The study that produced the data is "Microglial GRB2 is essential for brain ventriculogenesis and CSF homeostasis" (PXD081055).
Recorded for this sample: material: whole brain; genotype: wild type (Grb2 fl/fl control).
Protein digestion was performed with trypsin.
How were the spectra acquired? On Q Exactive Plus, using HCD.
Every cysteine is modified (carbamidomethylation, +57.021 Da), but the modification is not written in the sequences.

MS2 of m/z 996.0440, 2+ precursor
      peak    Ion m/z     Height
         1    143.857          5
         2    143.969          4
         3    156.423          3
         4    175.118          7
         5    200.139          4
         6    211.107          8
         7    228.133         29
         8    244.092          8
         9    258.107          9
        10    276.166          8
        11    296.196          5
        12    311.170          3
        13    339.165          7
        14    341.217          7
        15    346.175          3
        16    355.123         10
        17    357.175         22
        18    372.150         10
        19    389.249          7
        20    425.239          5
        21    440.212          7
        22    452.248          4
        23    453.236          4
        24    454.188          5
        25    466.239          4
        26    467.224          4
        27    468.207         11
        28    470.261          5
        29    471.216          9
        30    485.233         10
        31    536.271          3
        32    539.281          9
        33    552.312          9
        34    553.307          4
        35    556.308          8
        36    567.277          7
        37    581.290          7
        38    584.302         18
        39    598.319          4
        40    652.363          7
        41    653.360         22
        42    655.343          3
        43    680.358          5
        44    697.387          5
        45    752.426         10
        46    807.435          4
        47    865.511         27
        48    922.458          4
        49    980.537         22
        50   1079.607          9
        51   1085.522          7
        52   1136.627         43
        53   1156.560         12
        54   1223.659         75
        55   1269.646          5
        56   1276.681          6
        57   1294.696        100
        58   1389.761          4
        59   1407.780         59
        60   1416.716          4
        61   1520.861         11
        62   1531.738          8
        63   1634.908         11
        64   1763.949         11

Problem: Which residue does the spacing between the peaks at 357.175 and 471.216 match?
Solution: They sit 114.041 apart, and that matches asparagine (N) (residue mass 114.043).

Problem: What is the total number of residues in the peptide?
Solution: A total of 18 residues.

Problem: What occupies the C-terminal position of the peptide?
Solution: It is arginine (R).

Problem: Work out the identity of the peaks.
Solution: y1 175.12, a2 200.14, b2-NH3 211.11, b2 228.13, int EN 244.09, int QE 258.11, y2 276.17, b3-H2O 339.17, int NLL 341.22, b3 357.18, int QEN 372.15, y3 389.25, b4-NH3 454.19, int ENLL 470.26, b4 471.22, int QENL 485.23, y4 552.31, a5 556.31, b5-NH3 567.28, b5 584.30, y5 653.36, b6-NH3 680.36, b6 697.39, y6 752.43, y7 865.51, y8 980.54, y9 1079.61, y10 1136.63, y11 1223.66, y12-H2O 1276.68, y12 1294.70, y13-H2O 1389.76, y13 1407.78, y14 1520.86, y15 1634.91, y16 1763.95

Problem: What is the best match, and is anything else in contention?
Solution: VQENLLASGVDLVTYITR
Match probability: 99%
Lower-ranked matches: none found

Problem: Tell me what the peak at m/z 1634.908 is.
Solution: m/z 1634.908 corresponds to y15, i.e. the last 15 residues (NLLASGVDLVTYITR), charge 1+.

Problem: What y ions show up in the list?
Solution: y1, y2, y3, y4, y5, y6, y7, y8, y9, y10, y11, y12, y13, y14, y15 and y16.

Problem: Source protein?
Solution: V-type proton ATPase subunit C 1 (Atp6v1c1, Q9Z1G3), residues 87 to 104.

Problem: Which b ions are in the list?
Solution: b2, b3, b4, b5 and b6.